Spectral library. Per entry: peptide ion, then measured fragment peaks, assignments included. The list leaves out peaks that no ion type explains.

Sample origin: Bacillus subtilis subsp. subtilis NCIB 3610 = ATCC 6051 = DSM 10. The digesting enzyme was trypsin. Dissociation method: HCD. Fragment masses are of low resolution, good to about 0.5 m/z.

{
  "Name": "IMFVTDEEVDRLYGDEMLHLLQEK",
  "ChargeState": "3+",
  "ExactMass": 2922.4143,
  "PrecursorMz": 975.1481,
  "peaks": [[217.17,10000,"a2+"],[245.10,7881,"b2+"],[258.14,682,"y2-H2O+"],[276.11,592,"y2+"],[386.22,748,"y3-H2O+"],[387.22,822,"y3-NH3+"],[392.15,3740,"b3+"],[393.15,875,"b3+ 13C"],[404.17,1019,"y3+"],[463.21,728,"a4+"],[517.25,2406,"y4+"],[630.28,1857,"y5+"],[767.39,1681,"y6+"],[768.52,745,"y6+ 13C"],[873.31,1478,"y14++"],[894.08,1554,"y22+++"],[980.40,923,"y16++"],[1044.72,714,"y17++"],[1100.53,825,"y18-NH3++ or y18-H2O++"],[1109.34,1987,"y18++"],[1140.48,794,"y9+"]]
}
How sure: 99%

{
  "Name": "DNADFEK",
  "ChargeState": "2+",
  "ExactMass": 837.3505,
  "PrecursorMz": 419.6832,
  "peaks": [[202.12,1530,"a2+"],[212.12,2009,"b2-H2O+"],[213.07,2590,"b2-NH3+"],[230.06,5410,"b2+"],[258.14,4668,"y2-H2O+"],[276.18,3943,"y2+"],[284.03,1591,"b3-NH3+"],[399.10,2139,"b4-NH3+"],[423.19,9810,"y3+"],[424.18,1232,"y3+ 13C"],[520.18,960,"y4-H2O+"],[538.23,5273,"y4+"],[539.13,1418,"y4+ 13C"],[609.17,10000,"y5+"],[610.17,2430,"y5+ 13C"],[723.20,746,"y6+"]]
}
How sure: 99%

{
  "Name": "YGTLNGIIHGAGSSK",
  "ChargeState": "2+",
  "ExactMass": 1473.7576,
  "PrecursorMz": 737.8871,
  "peaks": [[216.10,1646,"y2-H2O+"],[221.08,5346,"b2+"],[234.10,1782,"y2+"],[304.11,5787,"b3-H2O+"],[322.19,7450,"b3+"],[378.28,3878,"y4+"],[407.19,1773,"a4+"],[417.20,2118,"b4-H2O+"],[449.12,1607,"y5+"],[488.25,1889,"y6-H2O+"],[506.21,10000,"y6+"],[521.08,2365,"y11++ or a5+"],[549.30,1593,"b5+"],[577.26,1886,"y12++"],[589.09,2065,"b6-NH3+"],[628.02,2220,"y13++"],[643.22,9263,"y7+"],[702.28,1662,"b7-NH3+"],[728.97,2772,"precursor-H2O++"],[756.24,8186,"y8+"],[757.29,1888,"y8+ 13C"],[926.47,6775,"y10+"],[1040.53,6897,"y11+"],[1041.58,1641,"y11+ 13C"],[1153.69,2294,"y12+"]]
}
How sure: 99%